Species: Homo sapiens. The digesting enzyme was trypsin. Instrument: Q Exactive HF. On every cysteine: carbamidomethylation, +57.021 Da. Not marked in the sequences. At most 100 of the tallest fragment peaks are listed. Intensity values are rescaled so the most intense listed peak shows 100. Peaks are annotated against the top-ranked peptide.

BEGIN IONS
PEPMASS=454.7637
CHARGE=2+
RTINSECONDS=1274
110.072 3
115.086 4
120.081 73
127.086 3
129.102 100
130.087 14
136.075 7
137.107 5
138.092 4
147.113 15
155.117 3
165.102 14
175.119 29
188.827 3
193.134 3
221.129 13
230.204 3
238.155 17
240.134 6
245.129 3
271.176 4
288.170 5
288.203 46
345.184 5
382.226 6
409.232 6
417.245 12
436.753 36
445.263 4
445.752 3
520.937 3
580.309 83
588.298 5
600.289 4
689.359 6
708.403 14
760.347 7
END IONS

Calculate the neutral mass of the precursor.
907.513 Da [(m/z − 1.00728) × 2].

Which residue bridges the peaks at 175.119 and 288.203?
Delta = 113.084; match: leucine or isoleucine (L/I) (residue mass 113.084).

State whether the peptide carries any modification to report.
Negative.

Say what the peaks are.
y1 = 175.12, y2 = 288.20, y3 = 417.25, y4 = 580.31, y2-NH3 = 271.18, prec-H2O++ = 445.75, imm. Y = 136.08

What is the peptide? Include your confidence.
KSIYEIR (0.85) or SLKYIER (0.10)
More than one sequence is compatible with the scan.

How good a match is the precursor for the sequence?
The deviation from the calculated m/z of 454.7636 is +0.1 ppm.

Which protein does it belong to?
Gap junction delta-2 protein (GJD2, Q9UKL4), residues 292 to 298.

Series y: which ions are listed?
y1, y2, y3 and y4.

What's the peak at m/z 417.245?
The ion y3 gives the peak at m/z 417.245; it corresponds to the last 3 residues (EIR), charge 1+.